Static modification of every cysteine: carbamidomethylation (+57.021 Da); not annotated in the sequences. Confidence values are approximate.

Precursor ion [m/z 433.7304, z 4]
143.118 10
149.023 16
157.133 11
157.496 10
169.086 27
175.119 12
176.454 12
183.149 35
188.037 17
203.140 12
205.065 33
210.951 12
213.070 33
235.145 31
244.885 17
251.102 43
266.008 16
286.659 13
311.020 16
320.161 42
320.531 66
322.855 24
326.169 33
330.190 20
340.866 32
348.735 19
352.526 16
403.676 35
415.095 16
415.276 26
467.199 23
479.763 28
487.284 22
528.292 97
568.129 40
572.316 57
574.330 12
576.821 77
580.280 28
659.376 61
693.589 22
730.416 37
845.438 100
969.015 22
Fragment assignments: 175.119 (y1), 659.376 (y5), 330.190 (y5^2), 730.416 (y6), 845.438 (y7), 479.763 (y8^2), 528.292 (y9^2), 352.526 (y9^3), 576.821 (y10^2), 320.161 (b3), 467.199 (b4), 580.280 (b5), 235.145 (a2), 205.065 (internal GM[Oxidation]), 326.169 (internal PLD)
Assignment: YVGM[Oxidation]LPPLDAPHHLR, almost certain, 99%
Elemental formula: C79H122N22O20S | Precursor error: -0.1 ppm | Bonds covered: 9 of 14 | Precursor neutral mass: 1730.892 Da | Order not fixed by the main ion series: Y1-G3, P11-L14

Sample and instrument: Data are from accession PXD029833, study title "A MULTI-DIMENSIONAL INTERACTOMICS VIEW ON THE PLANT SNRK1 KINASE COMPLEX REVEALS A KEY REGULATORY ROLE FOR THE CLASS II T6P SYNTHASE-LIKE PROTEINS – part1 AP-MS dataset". Material from Arabidopsis thaliana was analysed. Digestion enzyme: trypsin.